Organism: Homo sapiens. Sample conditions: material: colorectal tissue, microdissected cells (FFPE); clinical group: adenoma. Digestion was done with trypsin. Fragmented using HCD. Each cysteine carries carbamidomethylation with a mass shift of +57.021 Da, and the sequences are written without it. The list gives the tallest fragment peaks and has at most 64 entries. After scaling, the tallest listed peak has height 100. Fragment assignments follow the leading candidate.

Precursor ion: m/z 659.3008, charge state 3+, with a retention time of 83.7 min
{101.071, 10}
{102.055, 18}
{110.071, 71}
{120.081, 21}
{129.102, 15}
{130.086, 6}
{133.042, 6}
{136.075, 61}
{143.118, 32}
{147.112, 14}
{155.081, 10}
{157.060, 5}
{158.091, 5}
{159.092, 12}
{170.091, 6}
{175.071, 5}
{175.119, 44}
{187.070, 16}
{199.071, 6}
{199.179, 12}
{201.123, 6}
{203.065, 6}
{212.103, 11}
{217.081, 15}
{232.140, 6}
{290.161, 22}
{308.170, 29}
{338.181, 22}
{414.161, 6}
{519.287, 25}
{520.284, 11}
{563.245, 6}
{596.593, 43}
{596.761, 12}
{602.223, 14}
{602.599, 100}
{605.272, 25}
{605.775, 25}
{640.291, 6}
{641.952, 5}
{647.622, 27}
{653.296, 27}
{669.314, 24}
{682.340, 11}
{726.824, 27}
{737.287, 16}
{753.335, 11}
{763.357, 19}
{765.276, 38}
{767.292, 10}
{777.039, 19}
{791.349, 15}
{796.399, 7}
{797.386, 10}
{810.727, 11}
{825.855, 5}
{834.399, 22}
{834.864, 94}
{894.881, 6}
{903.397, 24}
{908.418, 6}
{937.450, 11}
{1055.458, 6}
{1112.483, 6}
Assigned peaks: 175.119 (y1 +R); 338.181 (y2 +Y); 937.450 (y7); 669.314 (y10(2+) +RED); 726.824 (y11(2+) +N(deam)); 791.349 (y12(2+) +E); 834.864 (y13(2+) +S); 903.397 (y14(2+) +H); 602.599 (y14(3+)); 640.291 (y15(3+) +L); 308.170 (b3 +GLH); 158.091 (y1-NH3); 825.855 (y13-H2O(2+)); 894.881 (y14-NH3(2+)); 290.161 (b3-H2O); 143.118 (a2); 653.296 (parent-H2O(3+)); 187.070 (internal EG); 199.071 (internal SE-H2O); 217.081 (internal SE); 101.071 (immonium Q); 102.055 (immonium E); 110.071 (immonium H); 136.075 (immonium Y); 159.092 (immonium W)
Top hit: GLHSEN(deam)REDEGWQVYR
Estimated probability: 99%
Modified residues: deamidation on N6
Molecular formula: C84H122N26O30
Theoretical neutral mass: 1974.8820 Da
Mass error: -0.7 ppm
Explained intensity: 58%
Source protein: Mitotic interactor and substrate of PLK1 (MISP, Q8IVT2)
Position in protein: 81-96
Organism: Homo sapiens